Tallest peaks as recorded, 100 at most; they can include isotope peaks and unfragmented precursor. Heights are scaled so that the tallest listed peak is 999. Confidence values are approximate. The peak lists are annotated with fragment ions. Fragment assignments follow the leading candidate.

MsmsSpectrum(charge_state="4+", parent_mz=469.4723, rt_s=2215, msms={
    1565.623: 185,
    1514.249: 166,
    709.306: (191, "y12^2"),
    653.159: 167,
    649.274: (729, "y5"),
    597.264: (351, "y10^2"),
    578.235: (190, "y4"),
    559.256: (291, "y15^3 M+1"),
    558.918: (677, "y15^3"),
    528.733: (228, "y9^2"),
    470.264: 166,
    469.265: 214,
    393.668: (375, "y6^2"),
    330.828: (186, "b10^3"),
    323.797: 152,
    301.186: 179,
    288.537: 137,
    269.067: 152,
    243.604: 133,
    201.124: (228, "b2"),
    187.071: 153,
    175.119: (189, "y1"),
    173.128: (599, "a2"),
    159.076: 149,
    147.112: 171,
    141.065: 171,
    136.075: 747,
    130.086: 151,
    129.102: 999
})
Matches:
1) VTSGLSHHGNVHAENC[Carbamidomethyl]R - very high, 99%
PTMs: carbamidomethylation on C16
Chemical formula: C75H119N29O26S
Backbone bonds with an ion: 9 of 16
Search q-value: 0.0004
From protein: BAI1-associated protein 3 (TRIADDRAFT_60504, B3S8D8)
Residues: 728-744
Measured neutral mass: 1873.860 Da
Order taken from the database: V1-T2, S3-L5, S6-H7, G9-N10, E14-C16

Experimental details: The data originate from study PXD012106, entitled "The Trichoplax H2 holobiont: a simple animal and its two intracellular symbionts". Source organism: Trichoplax sp. H2. Sample conditions: material: whole animals. Cleavage enzyme: trypsin. Instrument = Q Exactive; fragmentation = HCD.